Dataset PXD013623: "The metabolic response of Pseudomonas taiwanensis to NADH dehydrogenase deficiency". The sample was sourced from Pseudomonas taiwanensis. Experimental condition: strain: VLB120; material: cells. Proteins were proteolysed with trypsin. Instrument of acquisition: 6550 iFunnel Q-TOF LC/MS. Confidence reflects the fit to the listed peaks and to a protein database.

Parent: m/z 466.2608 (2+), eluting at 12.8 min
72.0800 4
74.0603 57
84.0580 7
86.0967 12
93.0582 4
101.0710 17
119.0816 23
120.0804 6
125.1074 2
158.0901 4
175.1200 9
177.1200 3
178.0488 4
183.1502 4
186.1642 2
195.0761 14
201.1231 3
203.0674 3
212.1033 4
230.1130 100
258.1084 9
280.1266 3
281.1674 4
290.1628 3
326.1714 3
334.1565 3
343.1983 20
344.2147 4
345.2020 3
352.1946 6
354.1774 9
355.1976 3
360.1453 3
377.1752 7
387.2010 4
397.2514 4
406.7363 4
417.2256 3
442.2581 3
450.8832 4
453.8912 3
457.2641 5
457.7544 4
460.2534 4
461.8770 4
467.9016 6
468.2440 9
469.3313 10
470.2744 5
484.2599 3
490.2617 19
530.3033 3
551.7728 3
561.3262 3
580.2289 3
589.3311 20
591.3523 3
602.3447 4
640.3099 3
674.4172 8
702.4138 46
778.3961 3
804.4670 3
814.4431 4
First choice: TQLVLSDR (0.99)
Modifications: none
Calculated monoisotopic mass: 930.5134 Da
Precursor mass error: -6.9 ppm
Matched intensity: 62%
Cleavages seen: 5 of 7
Assigned peaks: [(72.0800, "Imm-V"), (74.0603, "a1"), (86.0967, "Imm-L/I"), (101.0710, "Imm-Q"), (158.0901, "y1-NH3"), (175.1200, "y1"), (201.1231, "int LS"), (203.0674, "int SD"), (212.1033, "b2-H2O"), (230.1130, "b2"), (326.1714, "b3-NH3"), (343.1983, "b3"), (360.1453, "y3-NH3"), (377.1752, "y3"), (406.7363, "y7-H2O++"), (442.2581, "b4"), (457.2641, "parent-H2O++"), (457.7544, "parent-NH3++"), (490.2617, "y4"), (589.3311, "y5"), (702.4138, "y6")]